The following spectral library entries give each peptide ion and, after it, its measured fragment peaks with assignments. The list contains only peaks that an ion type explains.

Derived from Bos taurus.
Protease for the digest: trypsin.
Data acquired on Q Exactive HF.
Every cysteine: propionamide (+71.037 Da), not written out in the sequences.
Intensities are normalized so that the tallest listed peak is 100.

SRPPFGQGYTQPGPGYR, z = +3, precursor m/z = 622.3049
136.075 : 38.4 (imm. Y)
175.119 : 5.7 (y1)
227.112 : 9.1 (b2-NH3)
244.138 : 14.9 (b2)
323.667 : 16.4 (y6²⁺)
414.209 : 6.7 (b8²⁺)
492.253 : 11.8 (y4)
495.737 : 10.0 (b9²⁺)
549.275 : 12.7 (y5)
646.327 : 100.0 (y6)
742.390 : 9.4 (a7)
757.354 : 8.7 (y7-NH3)
770.387 : 14.2 (b7)
827.408 : 16.2 (b8)
875.425 : 15.1 (y8)
990.472 : 7.9 (b9)
Probability correct: 99%

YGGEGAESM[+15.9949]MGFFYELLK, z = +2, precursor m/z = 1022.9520
147.113 : 46.2 (y1)
187.072 : 42.2 (int(GE))
193.097 : 16.8 (a2)
221.093 : 36.8 (b2)
244.093 : 58.5 (int(GGE))
260.198 : 48.2 (y2)
278.114 : 59.9 (b3)
373.281 : 35.0 (y3)
379.161 : 26.3 (a4)
407.153 : 18.2 (b4)
502.320 : 46.5 (y4)
517.201 : 17.6 (b6-H2O)
646.249 : 30.0 (b7-H2O)
665.387 : 43.3 (y5)
812.453 : 51.4 (y6)
1016.547 : 100.0 (y8)
1147.583 : 56.8 (y9)
1230.621 : 23.0 (y10-CH4SO)
1294.619 : 38.2 (y10)
1317.655 : 72.7 (y11-CH4SO)
1381.662 : 82.2 (y11)
1446.693 : 51.1 (y12-CH4SO)
1510.684 : 44.9 (y12)
1574.757 : 28.0 (y14-CH4SO)
1581.726 : 29.3 (y13)
1638.767 : 25.7 (y14)
Probability correct: 95%
Runners-up: YGGEGAESMM[+15.9949]GFFYELLK [5%]

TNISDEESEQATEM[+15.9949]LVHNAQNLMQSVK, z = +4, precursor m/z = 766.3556
216.098 : 100.0 (b2)
217.082 : 15.4 (int(ES))
228.134 : 7.7 (int(NI))
240.098 : 7.3 (int(EQ-H2O))
258.108 : 7.0 (int(EQ))
329.183 : 22.2 (b3)
332.107 : 8.8 (int(SDE))
333.218 : 13.5 (y3)
345.139 : 9.9 (int(SEQ))
416.216 : 7.1 (b4)
461.151 : 9.3 (int(SDEE))
461.270 : 9.3 (y4)
592.314 : 23.4 (y5)
635.323 : 13.4 (y11²⁺)
660.280 : 10.8 (b6)
705.391 : 10.8 (y6)
772.314 : 8.8 (b7-NH3)
789.324 : 10.5 (b7)
814.917 : 15.3 (y14²⁺)
819.439 : 21.7 (y7)
858.346 : 11.9 (b8-H2O)
870.425 : 7.1 (y15-H2O²⁺)
876.344 : 10.1 (b8)
879.429 : 9.6 (y15²⁺)
897.956 : 11.0 (y16-CH4SO²⁺)
898.458 : 13.8 (y16-CH4SO²⁺ M+1)
921.450 : 9.5 (y16-NH3²⁺)
929.960 : 35.2 (y16²⁺)
930.460 : 45.6 (y8-NH3)
933.485 : 12.8 (y17-CH4SO²⁺)
947.501 : 11.5 (y8)
956.978 : 13.1 (y17-NH3²⁺)
965.481 : 35.1 (y17²⁺)
1018.531 : 9.3 (y9)
1021.002 : 18.3 (y18-NH3²⁺)
1029.501 : 9.7 (y18²⁺)
1132.577 : 17.3 (y10)
1137.556 : 7.3 (y20²⁺)
1269.635 : 43.5 (y11)
Probability correct: 99%